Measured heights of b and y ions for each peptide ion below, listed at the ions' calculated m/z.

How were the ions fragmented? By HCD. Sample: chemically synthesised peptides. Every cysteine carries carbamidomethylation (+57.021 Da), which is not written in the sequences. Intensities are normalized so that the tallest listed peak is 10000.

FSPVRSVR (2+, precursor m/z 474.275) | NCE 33
<pre>
{175.119, 10000} = y1
{235.108, 2100} = b2
{357.224, 5298} = y6^2
{361.219, 1400} = y3
{400.741, 2800} = y7^2
{587.330, 800} = b5
{616.389, 1300} = y5
{674.362, 900} = b6
{713.442, 1400} = y6
{773.430, 1899} = b7
{800.474, 800} = y7
</pre>

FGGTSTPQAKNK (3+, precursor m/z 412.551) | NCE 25
<pre>
{131.081, 200} = y2^2
{147.113, 300} = y1
{205.097, 1899} = b2
{261.156, 600} = y2
{262.119, 400} = b3
{343.203, 2800} = y6^2
{363.166, 200} = b4
{389.251, 400} = y3
{393.727, 500} = y7^2
{437.243, 1000} = y8^2
{460.288, 900} = y4
{487.767, 800} = y9^2
{516.278, 4299} = y10^2
{544.788, 10000} = y11^2
{588.346, 500} = y5
{685.399, 4500} = y6
{786.447, 600} = y7
{873.479, 700} = y8
</pre>

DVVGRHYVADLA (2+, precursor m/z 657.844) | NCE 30
<pre>
{203.139, 700} = y2
{215.103, 700} = b2
{314.171, 200} = b3
{332.680, 200} = b6^2
{389.203, 100} = y4
{414.212, 1500} = b7^2
{463.746, 1300} = b8^2
{499.264, 1200} = b9^2
{527.294, 300} = b5
{550.796, 200} = y10^2
{556.778, 10000} = b10^2
{613.320, 900} = b11^2
{664.353, 700} = b6
{827.416, 500} = b7
{926.484, 600} = b8
{997.521, 300} = b9
{1001.516, 400} = y9
{1100.585, 300} = y10
{1112.548, 900} = b10
</pre>

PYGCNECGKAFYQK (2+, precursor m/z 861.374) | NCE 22
<pre>
{147.113, 600} = y1
{261.123, 700} = b2
{275.171, 2400} = y2
{318.145, 600} = b3
{438.235, 3000} = y3
{478.175, 900} = b4
{585.303, 1899} = y4
{592.218, 600} = b5
{656.340, 2400} = y5
{702.805, 800} = y11^2
{721.261, 1400} = b6
{731.316, 10000} = y12^2
{788.321, 4700} = b13^2
{812.848, 3701} = y13^2
{841.457, 800} = y7
{881.292, 700} = b7
{1001.487, 1600} = y8
{1066.408, 2500} = b9
{1130.530, 500} = y9
{1137.445, 1700} = b10
{1244.573, 1200} = y10
{1284.514, 1700} = b11
{1447.577, 2200} = b12
{1461.625, 1200} = y12
{1575.635, 500} = b13
</pre>

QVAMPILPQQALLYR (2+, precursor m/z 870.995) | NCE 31
<pre>
{175.119, 200} = y1
{228.134, 2300} = b2
{299.171, 5898} = b3
{338.182, 300} = y2
{430.212, 1000} = b4
{451.266, 300} = y3
{494.782, 500} = y8^2
{551.324, 400} = y9^2
{564.350, 200} = y4
{635.388, 200} = y5
{640.349, 200} = b6
{656.393, 900} = y11^2
{721.913, 200} = y12^2
{753.433, 200} = b7
{763.446, 200} = y6
{891.505, 100} = y7
{988.557, 5898} = y8
{1101.641, 1600} = y9
{1214.726, 600} = y10
{1311.778, 10000} = y11
{1442.819, 1000} = y12
{1513.856, 1400} = y13
</pre>

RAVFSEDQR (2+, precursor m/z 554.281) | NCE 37
<pre>
{175.119, 1100} = y1
{228.146, 100} = b2
{303.178, 10000} = y2
{327.214, 300} = b3
{418.204, 200} = y3
{474.282, 400} = b4
{561.314, 300} = b5
{634.279, 200} = y5
{690.357, 700} = b6
{781.348, 300} = y6
{805.384, 4199} = b7
{880.416, 300} = y7
{933.442, 200} = b8
{951.453, 500} = y8
</pre>

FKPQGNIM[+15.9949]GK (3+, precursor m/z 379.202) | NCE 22
<pre>
{147.113, 400} = y1
{204.134, 1500} = y2
{232.631, 1100} = y4^2
{251.145, 300} = b4^2
{276.171, 2500} = b2
{279.655, 100} = b5^2
{289.652, 400} = y5^2
{318.163, 200} = y6^2
{336.677, 700} = b6^2
{351.170, 4199} = y3
{393.219, 300} = b7^2
{430.718, 10000} = y8^2
{464.254, 4500} = y4
{494.766, 9600} = y9^2
{501.282, 300} = b4
{558.303, 600} = b5
{578.297, 1300} = y5
{635.318, 2500} = y6
{672.346, 900} = b6
{763.377, 400} = y7
{785.430, 200} = b7
{860.429, 200} = y8
</pre>

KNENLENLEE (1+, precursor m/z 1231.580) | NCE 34
<pre>
{243.145, 5522} = b2
{277.103, 1791} = y2
{372.188, 7910} = b3
{486.231, 8062} = b4
{599.315, 10000} = b5
{728.357, 10000} = b6
{746.357, 746} = y6
{842.400, 6270} = b7
{955.484, 3284} = b8
{1084.527, 895} = b9
</pre>

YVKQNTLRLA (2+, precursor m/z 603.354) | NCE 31
<pre>
{203.139, 200} = y2
{263.139, 1300} = b2
{359.240, 500} = y3
{391.234, 300} = b3
{472.288, 10000} = y8^2
{502.288, 1300} = b8^2
{519.293, 1000} = b4
{521.822, 1600} = y9^2
{558.830, 400} = b9^2
{573.372, 1300} = y5
{633.336, 200} = b5
{687.415, 5000} = y6
{815.473, 9399} = y7
{943.568, 7002} = y8
{1042.637, 300} = y9
</pre>

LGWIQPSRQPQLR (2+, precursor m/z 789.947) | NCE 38
<pre>
{171.113, 482} = b2
{175.119, 5903} = y1
{288.203, 723} = y2
{357.192, 10000} = b3
{399.241, 241} = y6^2
{470.276, 1566} = b4
{491.283, 1205} = y8^2
{513.314, 2891} = y4
{555.312, 602} = y9^2
{582.320, 241} = b10^2
{598.335, 602} = b5
{611.854, 602} = y10^2
{641.373, 1326} = y5
{646.349, 120} = b11^2
{704.894, 602} = y11^2
{733.405, 602} = y12^2
{782.420, 120} = b7
{938.521, 844} = b8
{981.559, 964} = y8
{1066.579, 723} = b9
{1109.617, 361} = y9
{1163.632, 241} = b10
{1291.691, 482} = b11
{1404.775, 482} = b12
</pre>

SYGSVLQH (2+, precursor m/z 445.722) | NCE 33
<pre>
{156.077, 9902} = y1
{251.103, 3201} = b2
{284.135, 2800} = y2
{308.124, 900} = b3
{395.156, 100} = b4
{397.219, 3501} = y3
{402.206, 100} = y7^2
{496.288, 1200} = y4
{583.320, 1300} = y5
{640.341, 10000} = y6
{803.405, 300} = y7
</pre>